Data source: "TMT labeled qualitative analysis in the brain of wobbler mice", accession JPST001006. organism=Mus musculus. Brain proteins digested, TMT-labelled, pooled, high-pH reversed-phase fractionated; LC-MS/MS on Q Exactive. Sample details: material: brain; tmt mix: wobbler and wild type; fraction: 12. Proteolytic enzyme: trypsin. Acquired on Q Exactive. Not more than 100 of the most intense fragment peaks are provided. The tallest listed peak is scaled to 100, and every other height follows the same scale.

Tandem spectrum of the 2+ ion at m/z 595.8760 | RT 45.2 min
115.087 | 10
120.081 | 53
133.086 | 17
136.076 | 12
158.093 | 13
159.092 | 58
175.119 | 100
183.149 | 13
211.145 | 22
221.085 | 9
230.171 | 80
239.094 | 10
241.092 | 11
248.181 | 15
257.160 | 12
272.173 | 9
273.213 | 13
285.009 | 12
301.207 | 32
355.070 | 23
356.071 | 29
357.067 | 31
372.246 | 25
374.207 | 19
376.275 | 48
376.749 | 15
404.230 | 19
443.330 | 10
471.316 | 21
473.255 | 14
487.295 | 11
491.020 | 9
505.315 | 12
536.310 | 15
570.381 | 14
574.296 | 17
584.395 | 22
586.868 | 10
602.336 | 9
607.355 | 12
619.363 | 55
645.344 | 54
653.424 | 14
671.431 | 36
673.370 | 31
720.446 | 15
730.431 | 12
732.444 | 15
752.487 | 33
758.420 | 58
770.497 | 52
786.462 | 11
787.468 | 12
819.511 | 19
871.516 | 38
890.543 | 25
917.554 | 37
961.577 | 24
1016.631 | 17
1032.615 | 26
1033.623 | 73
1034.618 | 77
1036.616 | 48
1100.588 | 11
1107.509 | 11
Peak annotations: y1 175.119; y5 607.355; y6 720.446; y7 819.511; y8 890.543; b1 301.207; b2 372.246; b3 471.316; b4 584.395; b5 671.431; b6 770.497; b7 917.554; b8 1016.631; y1-NH3 158.093; y2-NH3 257.160; y3-NH3 404.230; b5-H2O 653.424; b6-H2O 752.487; a1 273.213; prec-H2O²⁺ 586.868; immonium F 120.081; cleaved tag 230.171
Call: [TMT6plex]-AAVLSVFVR
Match probability: 0.99
Modified residues: a TMT 6/10/11-plex tag on the N-terminus
Chemical formula: C53[13C]4H96N13[15N]O13
Theoretical neutral mass: 1189.7386 Da
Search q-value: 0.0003
Source protein: Attractin (Atrn, Q9WU60)
Organism: Mus musculus
Measured neutral mass: 1189.737 Da
Order not shown by the fragments: none